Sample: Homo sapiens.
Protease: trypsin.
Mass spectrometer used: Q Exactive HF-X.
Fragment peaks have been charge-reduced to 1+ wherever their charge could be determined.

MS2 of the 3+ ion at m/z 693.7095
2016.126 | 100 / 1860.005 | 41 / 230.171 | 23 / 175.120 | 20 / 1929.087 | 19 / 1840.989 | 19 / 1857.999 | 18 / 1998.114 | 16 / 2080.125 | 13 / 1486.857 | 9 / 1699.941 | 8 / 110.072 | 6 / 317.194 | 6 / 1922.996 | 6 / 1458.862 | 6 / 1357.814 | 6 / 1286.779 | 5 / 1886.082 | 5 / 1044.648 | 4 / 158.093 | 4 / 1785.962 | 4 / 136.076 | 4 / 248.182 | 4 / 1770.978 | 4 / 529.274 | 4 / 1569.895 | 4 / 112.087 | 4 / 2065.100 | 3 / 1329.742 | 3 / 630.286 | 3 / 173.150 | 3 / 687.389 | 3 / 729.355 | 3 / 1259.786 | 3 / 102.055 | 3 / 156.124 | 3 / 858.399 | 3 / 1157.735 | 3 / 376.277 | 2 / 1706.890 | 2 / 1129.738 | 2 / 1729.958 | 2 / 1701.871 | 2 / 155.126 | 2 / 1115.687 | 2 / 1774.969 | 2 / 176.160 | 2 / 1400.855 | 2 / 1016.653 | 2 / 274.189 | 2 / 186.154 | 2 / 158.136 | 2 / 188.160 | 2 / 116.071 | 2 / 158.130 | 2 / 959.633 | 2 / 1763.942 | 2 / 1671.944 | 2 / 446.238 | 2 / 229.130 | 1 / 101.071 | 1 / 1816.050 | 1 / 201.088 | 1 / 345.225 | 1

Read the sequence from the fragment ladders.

With a charge of 3+, the precursor at m/z 693.7095 amounts to 2078.107 Da as a neutral molecule.

y ions read from the C-terminal end; the starting point is water plus a proton (19.018):
y1 175.120: +156.102 = R
y3 317.194: +142.074 = possibly A + A
y4 446.238: +129.044 = E
Intact peptide (MH+) less the final y ion: 1632.88 = a gap of unknown composition

Starting from a proton (1.007), the b series reads from the N-terminus:
b2 201.088: +200.081 = a gap consistent with A + E
b4 687.389: +486.301 = a gap consistent with E + K(+229.16)
b5 1044.648: +357.259 = K(+229.16)
b6 1157.735: +113.087 = L/I
b7 1286.779: +129.044 = E
b8 1357.814: +71.035 = A
b9 1486.857: +129.043 = E

Joining the ladders at b 1486.857 and y 446.238: 147.03 = M(+15.99)

Combined: <200.081><486.301>K[TMT6plex]LEAEM[Oxidation]E<142.074>R. These steps give only the mass of each gap. L stands for leucine or isoleucine, which have the same mass.

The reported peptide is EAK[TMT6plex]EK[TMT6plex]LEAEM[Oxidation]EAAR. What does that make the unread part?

The gap of 200.081 is EA, calculated 200.080.
The gap of 486.301 is K[TMT6plex]E, calculated 486.300.
The gap of 142.074 is AA, calculated 142.074.
Total: 2078.108 Da calculated, 2078.107 Da from the precursor.

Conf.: 0.99
Identified fragments:
- cleaved tag, 230.171
- y1, 175.120
- b9, 1486.857
- y3, 317.194
- a9, 1458.862
- b8, 1357.814
- b7, 1286.779
- y13-CH4SO, 1886.082
- b5, 1044.648
- y1-NH3, 158.093
- y5-CH4SO, 529.274
- b10-CH4SO, 1569.895
- imm(R-NH3), 112.087
- b4, 687.389
- y7-CH4SO, 729.355
- a1, 102.055
- y8-CH4SO, 858.399
- b6, 1157.735
- a6, 1129.738
- a5, 1016.653
- y4, 446.238
- y2-NH3, 229.130
- b2, 201.088